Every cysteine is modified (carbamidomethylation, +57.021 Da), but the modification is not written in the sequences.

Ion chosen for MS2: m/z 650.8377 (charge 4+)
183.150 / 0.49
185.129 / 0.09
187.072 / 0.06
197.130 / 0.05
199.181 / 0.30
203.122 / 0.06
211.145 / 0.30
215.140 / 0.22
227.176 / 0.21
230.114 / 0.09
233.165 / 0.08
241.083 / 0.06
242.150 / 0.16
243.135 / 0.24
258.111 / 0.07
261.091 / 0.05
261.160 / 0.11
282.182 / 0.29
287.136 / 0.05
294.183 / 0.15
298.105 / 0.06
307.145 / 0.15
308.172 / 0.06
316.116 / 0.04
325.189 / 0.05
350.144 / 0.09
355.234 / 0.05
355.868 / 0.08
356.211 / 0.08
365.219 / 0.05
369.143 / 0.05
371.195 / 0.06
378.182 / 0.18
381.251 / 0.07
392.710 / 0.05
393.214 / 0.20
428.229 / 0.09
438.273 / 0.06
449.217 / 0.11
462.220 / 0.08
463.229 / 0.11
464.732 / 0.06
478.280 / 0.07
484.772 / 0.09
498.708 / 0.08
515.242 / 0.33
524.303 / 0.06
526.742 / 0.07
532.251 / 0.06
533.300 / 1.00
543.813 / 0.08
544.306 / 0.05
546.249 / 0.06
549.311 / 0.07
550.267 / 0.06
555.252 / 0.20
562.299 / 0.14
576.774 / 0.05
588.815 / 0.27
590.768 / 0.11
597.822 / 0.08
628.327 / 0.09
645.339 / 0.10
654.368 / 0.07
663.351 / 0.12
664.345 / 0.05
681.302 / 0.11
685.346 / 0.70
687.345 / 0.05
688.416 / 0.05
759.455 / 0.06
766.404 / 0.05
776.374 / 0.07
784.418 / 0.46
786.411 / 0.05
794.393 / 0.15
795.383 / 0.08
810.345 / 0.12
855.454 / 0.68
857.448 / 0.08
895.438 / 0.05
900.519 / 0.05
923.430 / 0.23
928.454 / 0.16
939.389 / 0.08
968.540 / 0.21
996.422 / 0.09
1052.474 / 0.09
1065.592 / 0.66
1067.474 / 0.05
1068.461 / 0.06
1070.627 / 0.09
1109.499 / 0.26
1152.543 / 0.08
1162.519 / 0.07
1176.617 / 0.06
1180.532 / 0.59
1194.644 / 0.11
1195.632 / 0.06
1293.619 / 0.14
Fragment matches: 307.145 [y2+ +CK]; 378.182 [y3+ +A]; 515.242 [y4+ +H]; 628.327 [y5+ +I]; 685.346 [y6+ +G]; 784.418 [y7+ +V]; 392.710 [y7++]; 855.454 [y8+ +A]; 428.229 [y8++]; 968.540 [y9+ +L]; 484.772 [y9++]; 1065.592 [y10+ +P]; 533.300 [y10++]; 355.868 [y10+++]; 1194.644 [y11+ +E]; 597.822 [y11++]; 654.368 [y12++ +L]; 211.145 [b2+ +LP]; 463.229 [b4+ +DH]; 562.299 [b5+ +V]; 663.351 [b6+ +T]; 794.393 [b7+ +M]; 923.430 [b8+ +E]; 462.220 [b8++]; 1052.474 [b9+ +E]; 526.742 [b9++]; 1109.499 [b10+ +G]; 555.252 [b10++]; 1180.532 [b11+ +A]; 590.768 [b11++]; 1293.619 [b12+ +L]; 1176.617 [y11-H2O+]; 588.815 [y11-H2O++]; 645.339 [b6-H2O+]; 776.374 [b7-H2O+]; 546.249 [b10-H2O++]; 1162.519 [b11-H2O+]; 183.150 [a2+]; 895.438 [a8+]; 1152.543 [a11+]; 185.129 [internal AL]; 187.072 [internal EG]; 199.181 [internal LL-CO]; 215.140 [internal LE-CO]; 227.176 [internal LL]; 242.150 [internal GAL]; 243.135 [internal LE]; 258.111 [internal EGA]; 261.091 [internal ME]; 282.182 [internal PLA]; 298.105 [internal EEG-H2O]; 308.172 [internal GIH]; 316.116 [internal EEG]; 355.234 [internal GALL]; 371.195 [internal EGAL]; 381.251 [internal PLAV]; 438.273 [internal PLAVG]; 449.217 [internal PDHV]; 550.267 [internal PDHVT]; 681.302 [internal PDHVTM]
Peptide: LPDHVTMEEGALLEPLAVGIHACK
Probability: 0.99
Chemical formula: C114H186N30O35S2; Calculated mass: 2599.3138 Da; Matched intensity: 79%; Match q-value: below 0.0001; Stretches of unproven order: L1-P2, D3-H4, C23-K24

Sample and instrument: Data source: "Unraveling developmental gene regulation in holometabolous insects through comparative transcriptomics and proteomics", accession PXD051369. Organism: Bombyx mori. Recorded for this sample: material: whole animal; time: pupa, day 3 post-pupation; stage: pupa. The proteins underwent trypsin digestion. The mass spectrometer used was Orbitrap Exploris 480, with HCD as the fragmentation method.